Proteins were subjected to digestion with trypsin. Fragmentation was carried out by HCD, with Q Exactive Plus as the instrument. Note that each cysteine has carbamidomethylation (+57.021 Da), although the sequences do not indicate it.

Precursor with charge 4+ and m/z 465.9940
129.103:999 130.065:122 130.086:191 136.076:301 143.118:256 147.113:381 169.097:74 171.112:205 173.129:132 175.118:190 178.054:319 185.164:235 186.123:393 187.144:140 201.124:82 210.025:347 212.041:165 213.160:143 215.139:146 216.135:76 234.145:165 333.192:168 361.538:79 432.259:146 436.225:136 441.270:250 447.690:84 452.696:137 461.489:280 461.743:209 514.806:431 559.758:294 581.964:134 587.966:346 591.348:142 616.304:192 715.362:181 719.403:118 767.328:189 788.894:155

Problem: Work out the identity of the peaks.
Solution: 147.113 (y_1 +K), 234.145 (y_2 +S), 436.225 (y_4 +MA), 767.328 (y_7 +SED), 452.696 (y_8^2 +H), 559.758 (y_10^2 +LT), 616.304 (y_11^2 +L), 715.362 (y_13^2 +PT), 788.894 (y_14^2 +F), 587.966 (y_16^3 +GK), 432.259 (b_4), 591.348 (b_11^2), 130.086 (y_1-NH3), 216.135 (y_2-H2O), 129.103 (a_2), 461.489 (prec-H2O^4), 461.743 (prec-NH3^4), 186.123 (internal-GK), 187.144 (internal-TL-CO), 215.139 (internal-TL), 333.192 (internal-GKF)

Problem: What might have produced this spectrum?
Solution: VGKFPTLLTHSEDMASK
How sure: 99%

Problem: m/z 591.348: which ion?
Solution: The peak at m/z 591.348 is the ion b_11^2, which here means the first 11 residues (VGKFPTLLTHS), charge 2+.